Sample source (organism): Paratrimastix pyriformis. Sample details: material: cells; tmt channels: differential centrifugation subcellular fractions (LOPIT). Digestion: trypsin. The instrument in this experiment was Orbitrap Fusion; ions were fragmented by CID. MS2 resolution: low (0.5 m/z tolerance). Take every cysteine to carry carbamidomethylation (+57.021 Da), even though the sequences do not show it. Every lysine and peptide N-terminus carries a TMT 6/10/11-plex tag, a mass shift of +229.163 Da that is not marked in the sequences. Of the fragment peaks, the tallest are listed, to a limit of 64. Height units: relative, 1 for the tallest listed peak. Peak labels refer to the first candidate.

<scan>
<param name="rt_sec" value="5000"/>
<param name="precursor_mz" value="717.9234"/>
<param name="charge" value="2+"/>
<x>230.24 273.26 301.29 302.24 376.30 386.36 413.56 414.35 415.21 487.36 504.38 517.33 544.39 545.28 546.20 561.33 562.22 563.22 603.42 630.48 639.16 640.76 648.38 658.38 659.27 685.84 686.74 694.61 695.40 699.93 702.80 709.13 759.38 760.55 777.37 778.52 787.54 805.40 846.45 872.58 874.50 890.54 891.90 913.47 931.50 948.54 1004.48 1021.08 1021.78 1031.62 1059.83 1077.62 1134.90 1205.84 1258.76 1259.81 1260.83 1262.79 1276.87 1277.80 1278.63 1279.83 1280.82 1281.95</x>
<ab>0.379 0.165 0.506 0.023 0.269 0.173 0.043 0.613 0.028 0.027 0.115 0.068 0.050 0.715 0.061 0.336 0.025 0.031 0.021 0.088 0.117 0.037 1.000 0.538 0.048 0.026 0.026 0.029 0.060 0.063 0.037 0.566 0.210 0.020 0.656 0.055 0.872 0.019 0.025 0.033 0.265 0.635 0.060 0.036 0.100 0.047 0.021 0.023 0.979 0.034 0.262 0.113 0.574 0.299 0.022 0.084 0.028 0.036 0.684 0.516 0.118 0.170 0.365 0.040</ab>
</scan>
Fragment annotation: a1 273.26, b1 301.29, y1 376.30, a2 386.36, b2 414.35, b2 iso1 415.21, y2-NH3 487.36, y2 504.38, a3 517.33, y3-NH3 544.39, b3 545.28, b3 iso1 546.20, y3 561.33, y3 iso1 562.22, y4-H2O or a4 630.48, y4 648.38, b4 658.38, b4 iso1 659.27, precursor-H2O^2 709.13, y5-H2O or a5 759.38, y5 777.37, y5 iso1 778.52, b5 787.54, a6 846.45, y6-H2O 872.58, b6 874.50, y6 890.54, b7-H2O 913.47, b7 931.50, y7-NH3 1004.48, y7 1021.78, a8 1031.62, b8 1059.83, y8 1134.90
Plausible peptides:
1. AIMLESGQK	99%
Formula: C57[13C]8H113N13[15N]2O18S
Mass error: +0.3 ppm
Intensity explained: 74%
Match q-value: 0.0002
Neutral mass: 1433.832 Da
Order not shown by the fragments: none